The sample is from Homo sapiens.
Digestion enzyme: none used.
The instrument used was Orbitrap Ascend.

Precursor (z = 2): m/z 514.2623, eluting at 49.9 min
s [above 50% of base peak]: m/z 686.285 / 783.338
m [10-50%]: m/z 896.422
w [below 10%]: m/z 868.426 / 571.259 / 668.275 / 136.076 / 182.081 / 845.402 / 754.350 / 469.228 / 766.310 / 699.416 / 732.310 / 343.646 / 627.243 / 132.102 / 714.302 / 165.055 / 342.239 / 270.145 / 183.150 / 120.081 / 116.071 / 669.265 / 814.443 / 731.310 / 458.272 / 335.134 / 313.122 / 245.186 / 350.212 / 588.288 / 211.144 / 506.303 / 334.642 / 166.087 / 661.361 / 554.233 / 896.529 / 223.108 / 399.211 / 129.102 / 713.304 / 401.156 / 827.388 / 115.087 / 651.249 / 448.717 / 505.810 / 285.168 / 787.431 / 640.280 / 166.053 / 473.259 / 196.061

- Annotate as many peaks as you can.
  132.102: y1+ +L | 245.186: y2+ +L | 342.239: y3+ +P | 285.168: b2+ +RQ | 399.211: b3+ +N | 571.259: b5+ +GD | 686.285: b6+ +D | 343.646: b6++ | 783.338: b7+ +P | 896.422: b8+ +L | 448.717: b8++ | 554.233: b5-NH3+ | 668.275: b6-H2O+ | 669.265: b6-NH3+ | 334.642: b6-H2O++ | 335.134: b6-NH3++ | 766.310: b7-NH3+ | 868.426: a8+ | 183.150: internal PL-CO | 211.144: internal PL

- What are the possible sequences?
    RQNGDDPLL [secure]

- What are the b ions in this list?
  b2, b3, b5, b6, b7 and b8.

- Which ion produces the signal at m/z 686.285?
  mz=686.285; ion=b6+; description=the first 6 residues (RQNGDD), charge 1+